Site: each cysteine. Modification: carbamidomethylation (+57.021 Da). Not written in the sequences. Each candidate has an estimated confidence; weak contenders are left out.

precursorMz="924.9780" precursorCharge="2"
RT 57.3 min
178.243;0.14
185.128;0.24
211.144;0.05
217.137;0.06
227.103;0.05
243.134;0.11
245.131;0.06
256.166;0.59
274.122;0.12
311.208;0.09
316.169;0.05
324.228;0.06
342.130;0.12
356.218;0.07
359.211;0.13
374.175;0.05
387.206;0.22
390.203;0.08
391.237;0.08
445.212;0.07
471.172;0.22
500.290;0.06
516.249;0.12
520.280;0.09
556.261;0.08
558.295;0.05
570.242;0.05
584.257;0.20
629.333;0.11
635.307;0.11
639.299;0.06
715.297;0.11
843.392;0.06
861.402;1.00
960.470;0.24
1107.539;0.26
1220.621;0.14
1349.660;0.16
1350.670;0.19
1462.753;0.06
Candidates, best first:
  IAAMIELFVPEDELMK	very strong, 99%
Modified residues: none; Chemical formula: C84H137N17O25S2; Error: +0.1 ppm; Intensity explained: 88%; Bond coverage: 11 of 15; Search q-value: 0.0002; Protein's organism: Prevotella intermedia
Annotation: 861.40 y7; 256.17 b3; 1107.54 y9; 960.47 y8; 185.13 b2; 387.21 b4; 471.17 internal PEDE; 584.26 internal PEDEL; 1350.67 y11 13C; 1349.66 y11; 1220.62 y10; 359.21 a4; 342.13 internal PED; 274.12 internal AAM; 715.30 internal PEDELM; 243.13 internal IE; 635.31 y5; 629.33 b6; 520.28 y4; 390.20 internal ELF; 391.24 y3; 356.22 internal IEL; 445.21 internal AMIE; 1462.75 y12; 217.14 internal MI-CO; 843.39 y7-H2O; 245.13 internal MI; 500.29 b5; 316.17 internal AMI; 374.18 internal MIE; 227.10 internal PE

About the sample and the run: Organism(s): Prevotella intermedia ATCC 25611 = DSM 20706. Recorded for this sample: strain: ATCC 25611. Cleavage enzyme: trypsin. Instrument: Orbitrap Fusion Lumos; fragmentation: HCD.